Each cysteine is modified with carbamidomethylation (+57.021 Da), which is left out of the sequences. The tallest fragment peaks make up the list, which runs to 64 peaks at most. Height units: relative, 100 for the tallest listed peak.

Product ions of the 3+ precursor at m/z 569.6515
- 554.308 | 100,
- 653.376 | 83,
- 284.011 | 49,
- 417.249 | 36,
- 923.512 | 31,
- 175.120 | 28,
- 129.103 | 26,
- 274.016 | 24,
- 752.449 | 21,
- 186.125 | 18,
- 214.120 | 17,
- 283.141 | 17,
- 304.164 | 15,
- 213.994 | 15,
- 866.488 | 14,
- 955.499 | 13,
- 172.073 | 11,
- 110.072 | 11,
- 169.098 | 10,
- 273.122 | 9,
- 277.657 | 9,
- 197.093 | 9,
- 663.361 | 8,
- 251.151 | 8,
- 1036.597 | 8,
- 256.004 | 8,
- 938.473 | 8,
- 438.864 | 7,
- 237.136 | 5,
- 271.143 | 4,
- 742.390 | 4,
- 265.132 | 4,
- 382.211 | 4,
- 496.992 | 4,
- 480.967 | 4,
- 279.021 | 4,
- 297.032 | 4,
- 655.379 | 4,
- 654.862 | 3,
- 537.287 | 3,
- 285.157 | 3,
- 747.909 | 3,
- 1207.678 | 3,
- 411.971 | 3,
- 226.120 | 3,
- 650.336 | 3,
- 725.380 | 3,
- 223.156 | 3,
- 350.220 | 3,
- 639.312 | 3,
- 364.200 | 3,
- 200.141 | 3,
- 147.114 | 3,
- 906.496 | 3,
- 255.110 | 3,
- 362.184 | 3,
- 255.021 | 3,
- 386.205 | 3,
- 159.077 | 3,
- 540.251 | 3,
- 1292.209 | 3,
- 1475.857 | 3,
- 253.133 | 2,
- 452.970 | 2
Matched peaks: immonium H at 110.072 | internal TG at 159.077 | internal NG at 172.073 | y1 at 175.120 | a2 at 186.125 | b2-NH3 at 197.093 | b2 at 214.120 | internal HI-CO at 223.156 | internal VH at 237.136 | internal HI at 251.151 | b3-H2O at 253.133 | internal TGN-H2O at 255.110 | b3 at 271.143 | internal TGN at 273.122 | y4^2 at 277.657 | internal GNL at 285.157 | y2 at 304.164 | internal VHI at 350.220 | b4-NH3 at 382.211 | internal TGNL at 386.205 | y3 at 417.249 | y4-NH3 at 537.287 | y4 at 554.308 | y5 at 653.376 | y12^2 at 654.862 | y6 at 752.449 | y7 at 866.488 | y8-NH3 at 906.496 | y8 at 923.512 | b10-NH3 at 938.473 | b10 at 955.499 | y9 at 1036.597
Peptide call: VNGKTGNLGNVVHIER
ID confidence: 0.99
Modified residues: none; Elemental formula: C72H123N25O23; Calculated mass: 1705.9224 Da; Precursor error: +6.0 ppm; Matched intensity: 68%; From protein: Ribosomal protein eL22-like (RPL22L1, Q6P5R6); Residues: 44-59; Taxon: Homo sapiens; Precursor neutral mass: 1705.933 Da; Residues whose order the peaks leave open: V1-N2, T5-N7

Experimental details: Sample from Homo sapiens. Enzyme used for proteolysis: trypsin. The method of fragmentation was HCD.